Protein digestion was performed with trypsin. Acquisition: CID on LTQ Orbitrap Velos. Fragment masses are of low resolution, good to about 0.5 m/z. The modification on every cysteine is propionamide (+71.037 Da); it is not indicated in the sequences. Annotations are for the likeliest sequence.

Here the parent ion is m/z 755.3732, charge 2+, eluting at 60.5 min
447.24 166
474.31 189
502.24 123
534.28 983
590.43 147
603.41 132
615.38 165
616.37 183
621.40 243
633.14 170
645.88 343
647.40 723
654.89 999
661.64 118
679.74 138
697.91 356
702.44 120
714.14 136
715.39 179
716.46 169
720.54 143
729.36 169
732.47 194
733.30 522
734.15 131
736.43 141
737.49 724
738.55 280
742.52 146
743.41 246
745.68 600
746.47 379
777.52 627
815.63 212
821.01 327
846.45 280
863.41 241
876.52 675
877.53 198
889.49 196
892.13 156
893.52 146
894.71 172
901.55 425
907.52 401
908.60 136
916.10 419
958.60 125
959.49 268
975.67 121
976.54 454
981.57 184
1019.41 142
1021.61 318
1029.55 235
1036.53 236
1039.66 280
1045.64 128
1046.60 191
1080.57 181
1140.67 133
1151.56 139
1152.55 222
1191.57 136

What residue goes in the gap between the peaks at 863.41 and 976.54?
Observed difference: 113.13. Matching residue: leucine or isoleucine (L/I). Residue mass: 113.08.

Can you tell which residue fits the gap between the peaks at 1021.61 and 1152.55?
A difference of 130.94 is observed; it matches methionine (M), residue mass 131.04.

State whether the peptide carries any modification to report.
No reportable modification.

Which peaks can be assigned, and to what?
y4: 447.24
y5 +S: 534.28
y6 +L: 647.40
y8 +FL: 907.52
y9 +N: 1021.61
y10 +M: 1152.55
b5: 603.41
b7 +FL: 863.41
b8 +L: 976.54
b10 +SQ: 1191.57
y7-NH3: 743.41
y8-H2O: 889.49
b6-NH3: 733.30
b8-NH3: 959.49
b6-NH3 isotope: 734.15
y8 isotope: 908.60

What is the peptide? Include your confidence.
IDEMNFLLSQSGR, probability 99%

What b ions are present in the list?
b5, b7, b8 and b10.

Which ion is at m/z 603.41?
The ion at m/z 603.41 is b5, corresponding to the first 5 residues (IDEMN), charge 1+.